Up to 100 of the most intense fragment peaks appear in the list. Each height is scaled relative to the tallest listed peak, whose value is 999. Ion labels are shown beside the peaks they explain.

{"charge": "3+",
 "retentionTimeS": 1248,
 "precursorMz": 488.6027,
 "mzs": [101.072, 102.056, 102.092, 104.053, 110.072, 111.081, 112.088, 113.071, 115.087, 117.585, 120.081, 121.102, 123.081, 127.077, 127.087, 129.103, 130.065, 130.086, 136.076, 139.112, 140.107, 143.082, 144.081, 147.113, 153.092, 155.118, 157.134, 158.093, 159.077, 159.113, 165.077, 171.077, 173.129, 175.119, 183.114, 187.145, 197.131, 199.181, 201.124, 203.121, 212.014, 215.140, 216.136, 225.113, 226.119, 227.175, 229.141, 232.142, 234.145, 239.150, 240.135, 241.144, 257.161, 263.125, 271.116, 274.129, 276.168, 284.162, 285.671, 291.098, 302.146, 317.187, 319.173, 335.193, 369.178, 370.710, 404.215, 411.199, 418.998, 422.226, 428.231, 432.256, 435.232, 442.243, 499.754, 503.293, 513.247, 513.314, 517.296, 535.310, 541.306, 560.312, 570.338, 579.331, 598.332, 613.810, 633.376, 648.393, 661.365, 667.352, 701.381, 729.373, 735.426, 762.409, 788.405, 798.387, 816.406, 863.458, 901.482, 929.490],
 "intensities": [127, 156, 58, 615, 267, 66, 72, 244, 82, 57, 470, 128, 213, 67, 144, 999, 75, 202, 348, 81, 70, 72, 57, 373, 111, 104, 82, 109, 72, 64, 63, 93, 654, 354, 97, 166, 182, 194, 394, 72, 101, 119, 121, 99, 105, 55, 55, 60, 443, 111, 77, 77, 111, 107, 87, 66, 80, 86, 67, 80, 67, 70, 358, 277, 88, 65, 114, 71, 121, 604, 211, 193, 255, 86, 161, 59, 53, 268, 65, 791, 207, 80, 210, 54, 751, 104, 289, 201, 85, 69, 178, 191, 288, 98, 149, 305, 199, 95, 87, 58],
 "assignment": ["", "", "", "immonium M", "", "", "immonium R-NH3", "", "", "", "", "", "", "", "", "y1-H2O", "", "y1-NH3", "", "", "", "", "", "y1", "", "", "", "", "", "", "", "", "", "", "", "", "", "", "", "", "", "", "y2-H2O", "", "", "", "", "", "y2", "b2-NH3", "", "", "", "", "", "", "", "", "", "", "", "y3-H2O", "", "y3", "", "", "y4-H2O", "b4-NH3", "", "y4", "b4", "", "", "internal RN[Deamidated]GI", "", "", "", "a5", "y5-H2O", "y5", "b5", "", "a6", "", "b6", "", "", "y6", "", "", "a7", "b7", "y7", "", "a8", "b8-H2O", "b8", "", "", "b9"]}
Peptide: VRN[Deamidated]GIGMSILSTSK
How sure: probable
PTMs: deamidation on N3
Molecular formula: C61H110N18O21S
Matched intensity: 47%

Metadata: Biological source: Nitrospira moscoviensis. Sample conditions: strain: M-1; genome: NZ_CP011801.1; material: cells; medium: NOB mineral salts medium with nitrite; setting: membrane bioreactor, steady state; extract: membrane protein fraction (DDM solubilised). Digestion of the proteins employed trypsin. The data come from Q Exactive.